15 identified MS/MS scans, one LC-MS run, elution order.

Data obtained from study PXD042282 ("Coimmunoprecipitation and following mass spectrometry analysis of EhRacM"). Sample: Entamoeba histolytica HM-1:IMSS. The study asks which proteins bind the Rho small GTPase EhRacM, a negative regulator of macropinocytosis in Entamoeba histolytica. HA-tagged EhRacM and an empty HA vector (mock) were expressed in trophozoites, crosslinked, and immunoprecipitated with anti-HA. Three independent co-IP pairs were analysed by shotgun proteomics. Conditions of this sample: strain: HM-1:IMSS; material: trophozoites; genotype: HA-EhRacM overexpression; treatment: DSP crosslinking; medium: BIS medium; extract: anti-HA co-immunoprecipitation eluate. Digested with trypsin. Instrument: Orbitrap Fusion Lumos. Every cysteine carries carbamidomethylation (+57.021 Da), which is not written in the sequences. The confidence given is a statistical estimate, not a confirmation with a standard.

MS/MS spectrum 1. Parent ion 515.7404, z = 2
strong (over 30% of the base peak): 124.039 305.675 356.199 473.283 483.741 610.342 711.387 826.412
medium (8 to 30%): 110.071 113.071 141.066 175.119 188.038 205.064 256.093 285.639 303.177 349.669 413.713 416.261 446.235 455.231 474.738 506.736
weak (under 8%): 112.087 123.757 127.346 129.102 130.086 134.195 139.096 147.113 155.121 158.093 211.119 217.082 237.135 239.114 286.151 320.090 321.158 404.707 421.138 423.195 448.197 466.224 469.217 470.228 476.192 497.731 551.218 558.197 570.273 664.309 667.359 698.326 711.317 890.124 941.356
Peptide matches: {"GM(ox)DTHGIQR": "99%"}
Monoisotopic mass: 1029.4662 Da
Bond coverage: 7 of 8
Peak labels:
110.07,H immonium
112.09,R-NH3 immonium
141.07,b2-CH4SO+
158.09,y1-NH3+
175.12,y1+
205.06,b2+
211.12,internal TH-CO
217.08,internal DT
239.11,internal TH
256.09,b3-CH4SO+
286.15,y2-NH3+
303.18,y2+
305.68,y5++
320.09,b3+
356.20,y6++
404.71,y7-H2O++
413.71,y7++
416.26,y3+
421.14,b4+
473.28,y4+
483.74,p-CH4SO++
506.74,p-H2O++
551.22,b6-CH4SO+
558.20,b5+
610.34,y5+
664.31,b7-CH4SO+
711.39,y6+
826.41,y7+

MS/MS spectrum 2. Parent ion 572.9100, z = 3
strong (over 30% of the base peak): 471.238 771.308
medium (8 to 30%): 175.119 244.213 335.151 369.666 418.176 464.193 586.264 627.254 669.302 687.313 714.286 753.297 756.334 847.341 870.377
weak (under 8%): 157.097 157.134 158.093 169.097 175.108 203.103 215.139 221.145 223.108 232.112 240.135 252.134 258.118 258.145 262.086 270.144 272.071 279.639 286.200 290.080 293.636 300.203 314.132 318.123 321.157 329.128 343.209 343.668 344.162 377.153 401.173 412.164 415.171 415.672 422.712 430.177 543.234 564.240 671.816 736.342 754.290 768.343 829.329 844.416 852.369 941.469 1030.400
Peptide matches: {"KECPATCVGSYECR": "99%"}
Monoisotopic mass: 1715.7066 Da
Bond coverage: 12 of 13
Peak labels:
157.10,internal VG
158.09,y1-NH3+
169.10,internal PA
175.12,y1+
240.14,b2-H2O+
252.13,internal PAT-H2O
258.12,b4++
258.15,b2+
262.09,internal TC
270.14,internal PAT
272.07,internal EC-H2O
290.08,internal EC
293.64,b5++
314.13,y4++
318.12,y2-NH3+
329.13,internal CPA
335.15,y2+
344.16,b6++
377.15,y6-H2O++
415.17,b7-H2O++
418.18,b3+
430.18,internal CPAT
464.19,y3+
586.26,b5+
627.25,y4+
669.30,b6-H2O+
687.31,b6+
714.29,y5+
753.30,y6-H2O+
754.29,y6-NH3+
771.31,y6+
829.33,b7-H2O+
847.34,b7+
852.37,y7-H2O+
870.38,y7+
1030.40,y8+

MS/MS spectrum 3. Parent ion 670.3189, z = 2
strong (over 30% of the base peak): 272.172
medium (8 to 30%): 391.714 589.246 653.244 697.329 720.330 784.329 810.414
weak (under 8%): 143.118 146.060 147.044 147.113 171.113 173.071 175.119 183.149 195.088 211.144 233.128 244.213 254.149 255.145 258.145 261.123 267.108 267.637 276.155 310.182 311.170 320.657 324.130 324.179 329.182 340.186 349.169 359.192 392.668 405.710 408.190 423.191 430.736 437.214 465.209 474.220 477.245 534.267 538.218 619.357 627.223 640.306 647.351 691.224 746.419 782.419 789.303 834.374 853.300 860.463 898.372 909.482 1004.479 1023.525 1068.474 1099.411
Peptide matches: {"GTIGINPM(ox)YSDR": "90%"}
Monoisotopic mass: 1338.6238 Da
Bond coverage: 5 of 11
Peak labels:
175.12,y1+
254.15,b3-H2O+
311.17,b4-H2O+
329.18,b4+
392.67,y6++
720.33,y6-CH4SO+
784.33,y6+
834.37,y7-CH4SO+
898.37,y7+
1004.48,y9-CH4SO+
1068.47,y9+

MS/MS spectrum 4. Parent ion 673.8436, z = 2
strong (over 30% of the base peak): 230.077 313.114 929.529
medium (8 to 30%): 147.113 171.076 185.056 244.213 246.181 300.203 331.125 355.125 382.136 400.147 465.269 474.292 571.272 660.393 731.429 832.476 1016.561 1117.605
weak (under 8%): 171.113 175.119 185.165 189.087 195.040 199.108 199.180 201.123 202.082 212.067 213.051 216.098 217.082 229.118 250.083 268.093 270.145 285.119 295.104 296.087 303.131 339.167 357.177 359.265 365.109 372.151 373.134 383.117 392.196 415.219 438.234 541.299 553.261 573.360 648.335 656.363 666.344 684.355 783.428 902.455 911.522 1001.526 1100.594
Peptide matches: {"DNTSPTASVDLVK": "99%"}
Monoisotopic mass: 1345.6725 Da
Bond coverage: 11 of 12
Peak labels:
147.11,y1+
171.08,internal TS-H2O
171.11,internal PT-CO
189.09,internal TS
199.11,internal PT
201.12,internal DL-CO
202.08,a2+
212.07,b2-H2O+
213.05,b2-NH3+
216.10,internal NT
229.12,internal DL
230.08,b2+
246.18,y2+
270.15,internal PTA
303.13,a3+
313.11,b3-H2O+
331.13,b3+
357.18,internal SPTA
359.27,y3+
400.15,b4-H2O+
415.22,internal SVDL
465.27,y9++
474.29,y4+
571.27,internal PTASVD
573.36,y5+
660.39,y6+
731.43,y7+
832.48,y8+
911.52,y9-H2O+
929.53,y9+
1016.56,y10+
1100.59,y11-NH3+
1117.61,y11+

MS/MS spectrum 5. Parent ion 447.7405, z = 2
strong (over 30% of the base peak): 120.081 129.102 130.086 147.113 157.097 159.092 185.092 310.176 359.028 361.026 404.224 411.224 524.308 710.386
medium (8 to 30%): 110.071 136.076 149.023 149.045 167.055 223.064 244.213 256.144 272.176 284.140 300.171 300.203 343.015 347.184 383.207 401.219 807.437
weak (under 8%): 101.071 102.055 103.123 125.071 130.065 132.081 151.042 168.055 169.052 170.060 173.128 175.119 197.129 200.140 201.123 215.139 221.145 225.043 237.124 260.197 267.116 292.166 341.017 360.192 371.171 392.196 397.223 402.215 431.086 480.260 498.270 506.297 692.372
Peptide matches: {"SPWLTYK": "99%"}
Monoisotopic mass: 893.4647 Da
Bond coverage: 6 of 6
Peak labels:
129.10,y1-H2O+
130.09,y1-NH3+
136.08,Y immonium
147.11,y1+
157.10,a2+
159.09,W immonium
185.09,b2+
197.13,internal LT-H2O
215.14,internal LT
256.14,internal PW-CO
272.18,internal WL-CO
284.14,internal PW
292.17,y2-H2O+
300.17,internal WL
310.18,y2+
347.18,y5-NH3++
371.17,b3+
383.21,internal WLT-H2O
397.22,internal PWL
401.22,internal WLT
404.22,y6++
411.22,y3+
498.27,internal PWLT
506.30,y4-H2O+
524.31,y4+
692.37,y5-H2O+
710.39,y5+
807.44,y6+

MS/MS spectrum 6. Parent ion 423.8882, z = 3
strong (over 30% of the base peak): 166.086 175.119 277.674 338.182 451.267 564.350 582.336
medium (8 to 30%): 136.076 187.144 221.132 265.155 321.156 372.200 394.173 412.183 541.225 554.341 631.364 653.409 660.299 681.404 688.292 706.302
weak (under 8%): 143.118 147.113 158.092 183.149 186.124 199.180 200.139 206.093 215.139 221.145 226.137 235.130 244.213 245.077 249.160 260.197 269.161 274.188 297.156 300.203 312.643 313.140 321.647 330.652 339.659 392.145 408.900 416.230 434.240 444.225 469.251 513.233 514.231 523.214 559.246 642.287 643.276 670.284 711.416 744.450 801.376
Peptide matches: {"EGKDEFLLYR": "99%"}
Monoisotopic mass: 1268.6401 Da
Bond coverage: 5 of 9
Peak labels:
136.08,Y immonium
158.09,y1-NH3+
175.12,y1+
186.12,internal GK
226.14,y3++
245.08,internal DE
297.16,b3-H2O+
321.16,y2-NH3+
338.18,y2+
392.15,internal DEF
412.18,b4-H2O+
434.24,y3-NH3+
451.27,y3+
541.23,b5-H2O+
564.35,y4+
688.29,b6-H2O+
706.30,b6+
711.42,y5+
801.38,b7-H2O+

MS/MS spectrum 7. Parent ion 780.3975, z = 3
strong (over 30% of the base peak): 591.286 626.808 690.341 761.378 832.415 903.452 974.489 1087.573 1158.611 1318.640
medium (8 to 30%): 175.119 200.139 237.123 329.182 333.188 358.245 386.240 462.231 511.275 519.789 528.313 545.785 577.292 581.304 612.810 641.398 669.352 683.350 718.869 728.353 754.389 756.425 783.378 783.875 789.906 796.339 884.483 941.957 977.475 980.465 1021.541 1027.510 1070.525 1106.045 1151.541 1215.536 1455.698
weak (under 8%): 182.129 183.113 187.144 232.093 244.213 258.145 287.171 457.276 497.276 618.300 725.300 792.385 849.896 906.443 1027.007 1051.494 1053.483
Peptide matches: {"KASVAALDQHCALAAAAVEETGR": "99%"}
Monoisotopic mass: 2338.1699 Da
Bond coverage: 20 of 22
Peak labels:
175.12,y1+
182.13,b2-H2O+
183.11,b2-NH3+
200.14,b2+
258.15,internal ASV
287.17,b3+
329.18,internal ASVA
333.19,y3+
358.25,a4+
386.24,b4+
457.28,b5+
462.23,y4+
511.28,b10++
528.31,b6+
591.29,b11++
618.30,b12-NH3++
626.81,b12++
641.40,b7+
683.35,b13++
690.34,y6+
718.87,b14++
728.35,y14++
754.39,b15++
756.43,b8+
761.38,y7+
783.38,y15-H2O++
783.88,y15-NH3++
789.91,b16++
792.39,y15++
832.42,y8+
849.90,y16++
884.48,b9+
903.45,y9+
906.44,y17++
941.96,y18++
974.49,y10+
977.48,y19++
1021.54,b10+
1027.01,y20++
1027.51,y20++ M+1
1070.53,y21++
1087.57,y11+
1106.05,y22++
1158.61,y12+
1318.64,y13+
1455.70,y14+

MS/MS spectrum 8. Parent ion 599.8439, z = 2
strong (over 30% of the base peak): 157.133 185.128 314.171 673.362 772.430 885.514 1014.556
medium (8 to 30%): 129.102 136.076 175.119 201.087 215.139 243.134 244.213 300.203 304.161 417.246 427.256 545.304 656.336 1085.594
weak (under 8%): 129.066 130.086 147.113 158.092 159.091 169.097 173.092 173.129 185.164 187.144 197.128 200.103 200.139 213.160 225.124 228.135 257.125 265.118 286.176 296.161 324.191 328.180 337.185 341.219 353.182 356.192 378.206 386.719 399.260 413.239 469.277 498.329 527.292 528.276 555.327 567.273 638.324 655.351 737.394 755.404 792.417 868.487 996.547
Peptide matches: {"LAEIVQQIER": "99%"}
Monoisotopic mass: 1197.6717 Da
Bond coverage: 9 of 9
Peak labels:
157.13,a2+
158.09,y1-NH3+
173.09,internal AE-CO
175.12,y1+
185.13,b2+
185.16,internal IV-CO
200.14,internal VQ-CO
201.09,internal AE
213.16,internal IV
215.14,internal EI-CO
225.12,internal EI-H2O
228.14,internal VQ
243.13,internal EI
257.13,internal QQ
286.18,a3+
296.16,b3-H2O+
304.16,y2+
314.17,b3+
328.18,y5-H2O++
337.19,y5++
341.22,internal IVQ
356.19,internal VQQ
378.21,y6-NH3++
386.72,y6++
399.26,a4+
413.24,internal AEIV
417.25,y3+
427.26,b4+
469.28,internal IVQQ
527.29,y4-H2O+
528.28,y4-NH3+
545.30,y4+
655.35,y5-H2O+
656.34,y5-NH3+
673.36,y5+
755.40,y6-NH3+
772.43,y6+
868.49,y7-NH3+
885.51,y7+
996.55,y8-H2O+
1014.56,y8+
1085.59,y9+

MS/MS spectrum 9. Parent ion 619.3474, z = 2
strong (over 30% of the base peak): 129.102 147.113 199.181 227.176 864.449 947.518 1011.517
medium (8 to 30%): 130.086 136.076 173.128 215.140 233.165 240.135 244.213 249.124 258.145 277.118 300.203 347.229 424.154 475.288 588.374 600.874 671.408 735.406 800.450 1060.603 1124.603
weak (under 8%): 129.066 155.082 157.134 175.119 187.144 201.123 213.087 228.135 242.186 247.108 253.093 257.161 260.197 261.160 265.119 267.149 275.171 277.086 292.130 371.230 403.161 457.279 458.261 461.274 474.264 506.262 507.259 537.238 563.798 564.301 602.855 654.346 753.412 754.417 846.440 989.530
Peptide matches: {"ILFEM(ox)IQSLK": "99%"}
Monoisotopic mass: 1236.6788 Da
Bond coverage: 9 of 9
Peak labels:
129.10,y1-H2O+
130.09,y1-NH3+
147.11,y1+
173.13,internal SL-CO
199.18,a2+
201.12,internal SL
227.18,b2+
233.17,internal LF-CO
242.19,y2-H2O+
249.12,internal FE-CO
260.20,y2+
261.16,internal LF
277.09,internal EM(ox)
277.12,internal FE
347.23,y3+
424.15,internal FEM(ox)
457.28,y4-H2O+
458.26,y4-NH3+
474.26,y8-CH4SO++
475.29,y4+
506.26,y8++
537.24,internal LFEM(ox)
588.37,y5+
671.41,y6-CH4SO+
735.41,y6+
800.45,y7-CH4SO+
846.44,y7-H2O+
864.45,y7+
947.52,y8-CH4SO+
1011.52,y8+
1060.60,y9-CH4SO+
1124.60,y9+

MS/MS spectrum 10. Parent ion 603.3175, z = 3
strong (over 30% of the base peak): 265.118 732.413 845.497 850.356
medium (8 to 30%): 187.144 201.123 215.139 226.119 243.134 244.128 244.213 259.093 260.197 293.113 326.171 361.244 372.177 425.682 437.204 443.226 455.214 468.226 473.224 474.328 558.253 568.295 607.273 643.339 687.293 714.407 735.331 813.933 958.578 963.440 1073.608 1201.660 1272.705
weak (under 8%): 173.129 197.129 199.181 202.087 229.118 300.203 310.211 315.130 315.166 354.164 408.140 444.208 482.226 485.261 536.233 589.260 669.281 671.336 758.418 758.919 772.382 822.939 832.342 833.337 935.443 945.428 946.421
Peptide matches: {"YEDKAQDIIEELTIK": "99%"}
Monoisotopic mass: 1806.9251 Da
Bond coverage: 12 of 14
Peak labels:
187.14,internal LT-CO
197.13,internal LT-H2O
201.12,internal DI-CO
215.14,internal LT
229.12,internal DI
243.13,internal IE
244.13,internal DK
259.09,internal EE
260.20,y2+
265.12,a2+
293.11,b2+
315.13,internal AQD
315.17,internal DKA
354.16,internal IEE-H2O
361.24,y3+
372.18,internal IEE
408.14,b3+
425.68,b7++
443.23,internal DKAQ
444.21,internal EDKA
473.22,internal EELT
474.33,y4+
482.23,b8++
485.26,internal IIEE
536.23,b4+
589.26,b5-H2O+
607.27,b5+
714.41,y6-H2O+
732.41,y6+
735.33,b6+
758.42,y13++
758.92,y13++ M+1
813.93,y14-H2O++
822.94,y14++
832.34,b7-H2O+
833.34,b7-NH3+
845.50,y7+
850.36,b7+
935.44,a8+
945.43,b8-H2O+
946.42,b8-NH3+
958.58,y8+
963.44,b8+
1073.61,y9+
1201.66,y10+
1272.71,y11+

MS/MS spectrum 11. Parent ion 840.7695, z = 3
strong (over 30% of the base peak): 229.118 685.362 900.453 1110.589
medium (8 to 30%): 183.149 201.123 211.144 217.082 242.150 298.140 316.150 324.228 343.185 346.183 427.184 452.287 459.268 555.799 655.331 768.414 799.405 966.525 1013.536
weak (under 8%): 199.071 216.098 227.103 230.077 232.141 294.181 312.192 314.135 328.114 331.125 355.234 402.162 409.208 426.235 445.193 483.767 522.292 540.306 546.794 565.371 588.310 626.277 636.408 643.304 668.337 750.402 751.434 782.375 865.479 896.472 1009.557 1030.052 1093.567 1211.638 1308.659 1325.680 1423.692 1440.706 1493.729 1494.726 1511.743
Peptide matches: {"VESEPLIQLADNTPLTNPEINGR": "99%"}
Monoisotopic mass: 2519.2867 Da
Bond coverage: 19 of 22
Peak labels:
183.15,internal PL-CO
199.07,internal ES-H2O
201.12,a2+
211.14,internal PL
216.10,internal NT
217.08,internal ES
227.10,internal EP
229.12,b2+
230.08,internal DN
232.14,y2+
242.15,internal IQ
294.18,internal TPL-H2O
298.14,b3-H2O+
312.19,internal TPL
314.14,internal SEP
316.15,b3+
324.23,internal PLI
331.13,internal DNT
343.19,y6++
346.18,y3+
355.23,internal LIQ
402.16,internal ADNT
426.24,internal NTPL
427.18,b4-H2O+
445.19,b4+
452.29,internal PLIQ
459.27,y4+
546.79,y10-H2O++
555.80,y10++
565.37,internal PLIQL
588.31,y5+
636.41,internal PLIQLA
655.33,b6+
668.34,y6-NH3+
685.36,y6+
750.40,b7-H2O+
768.41,b7+
782.38,y7-NH3+
799.41,y7+
896.47,b8+
900.45,y8+
1009.56,b9+
1013.54,y9+
1030.05,y19-NH3++
1093.57,y10-NH3+
1110.59,y10+
1211.64,y11+
1308.66,y12-NH3+
1325.68,y12+
1423.69,y13-NH3+
1440.71,y13+
1493.73,y14-H2O+
1494.73,y14-NH3+
1511.74,y14+

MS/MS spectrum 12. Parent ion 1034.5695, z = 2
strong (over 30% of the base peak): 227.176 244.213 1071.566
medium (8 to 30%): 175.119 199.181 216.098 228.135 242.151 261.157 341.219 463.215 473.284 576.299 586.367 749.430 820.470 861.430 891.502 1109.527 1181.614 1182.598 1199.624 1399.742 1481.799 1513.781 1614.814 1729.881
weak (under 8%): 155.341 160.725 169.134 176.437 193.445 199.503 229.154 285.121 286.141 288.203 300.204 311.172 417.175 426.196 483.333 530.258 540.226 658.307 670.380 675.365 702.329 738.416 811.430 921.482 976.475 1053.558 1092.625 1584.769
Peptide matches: {"LLINTNSLQPLGEVLSDNK": "99%"}
Monoisotopic mass: 2067.1212 Da
Bond coverage: 10 of 18
Peak labels:
199.18,a2+
216.10,internal NT
227.18,b2+
228.14,internal IN
242.15,internal LQ
261.16,y2+
286.14,internal GEV
341.22,internal LIN
417.18,internal NTNS
463.22,y4+
576.30,y5+
675.37,y6+
738.42,b7-H2O+
861.43,y8+
921.48,y17++
1053.56,y10-H2O+
1071.57,y10+
1181.61,y11-H2O+
1182.60,y11-NH3+
1199.62,y11+
1399.74,y13+
1513.78,y14+

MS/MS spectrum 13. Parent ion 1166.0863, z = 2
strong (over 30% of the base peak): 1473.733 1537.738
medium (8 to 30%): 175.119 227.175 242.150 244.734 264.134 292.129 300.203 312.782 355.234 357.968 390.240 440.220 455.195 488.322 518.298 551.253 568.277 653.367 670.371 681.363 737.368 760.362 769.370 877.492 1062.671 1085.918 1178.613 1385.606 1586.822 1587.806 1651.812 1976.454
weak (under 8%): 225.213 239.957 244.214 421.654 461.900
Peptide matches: {"LLQYYLPM(ox)DSVDFAGNSILR": "90%"}
Monoisotopic mass: 2330.1617 Da
Bond coverage: 9 of 19
Peak labels:
175.12,y1+
227.18,b2+
355.23,b3+
440.22,internal YYL
455.20,internal QYY
488.32,y4+
518.30,b4+
568.28,internal LQYY
653.37,a5+
681.36,b5+
737.37,y14-CH4SO++
760.36,y14-H2O++
769.37,y14++
877.49,y8+
1178.61,y11+
1473.73,y14-CH4SO+
1537.74,y14+
1586.82,y15-CH4SO+

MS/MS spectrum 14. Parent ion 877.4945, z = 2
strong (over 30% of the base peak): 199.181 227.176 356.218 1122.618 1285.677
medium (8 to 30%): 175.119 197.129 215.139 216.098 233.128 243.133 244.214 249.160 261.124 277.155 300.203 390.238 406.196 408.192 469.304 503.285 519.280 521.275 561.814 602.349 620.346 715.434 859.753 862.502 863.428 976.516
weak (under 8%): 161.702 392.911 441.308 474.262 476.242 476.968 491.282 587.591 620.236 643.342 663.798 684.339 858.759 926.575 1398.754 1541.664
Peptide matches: {"ILEIYPYFIVNEIK": "99%"}
Monoisotopic mass: 1752.9702 Da
Bond coverage: 8 of 13
Peak labels:
199.18,a2+
215.14,internal LE-CO
227.18,b2+
233.13,internal YP-CO
243.13,internal LE
249.16,internal IY-CO
261.12,internal YP
277.16,internal IY
356.22,b3+
406.20,internal EIY
408.19,internal PYF
441.31,a4+
469.30,b4+
503.29,y4+
519.28,internal LEIY
521.28,internal PYFI
561.81,y9++
602.35,y5+
620.35,internal PYFIV
643.34,y10++
715.43,y6+
862.50,y7+
1122.62,y9+
1285.68,y10+
1398.75,y11+

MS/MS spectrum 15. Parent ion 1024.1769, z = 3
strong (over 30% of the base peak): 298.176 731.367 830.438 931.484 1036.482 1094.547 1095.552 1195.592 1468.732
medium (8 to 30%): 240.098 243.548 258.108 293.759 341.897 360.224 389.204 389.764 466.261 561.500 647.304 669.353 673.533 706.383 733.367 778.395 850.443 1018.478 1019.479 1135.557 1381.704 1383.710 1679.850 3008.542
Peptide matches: {"SSLTEFLEEVEQPISSVTYTVNEQNVK": "90%"}
Monoisotopic mass: 3069.5030 Da
Bond coverage: 12 of 26
Peak labels:
240.10,internal EQ-H2O
258.11,internal EQ
298.18,internal PIS
360.22,y3+
389.20,b4+
647.30,b6-H2O+
731.37,y6+
778.40,b7+
830.44,y7+
931.48,y8+
1018.48,b9-H2O+
1019.48,b9-H2O+ M+1
1036.48,b9+
1094.55,y9+
1095.55,y9+ M+1
1135.56,b10+
1195.59,y10+
1381.70,y12+
1468.73,y13+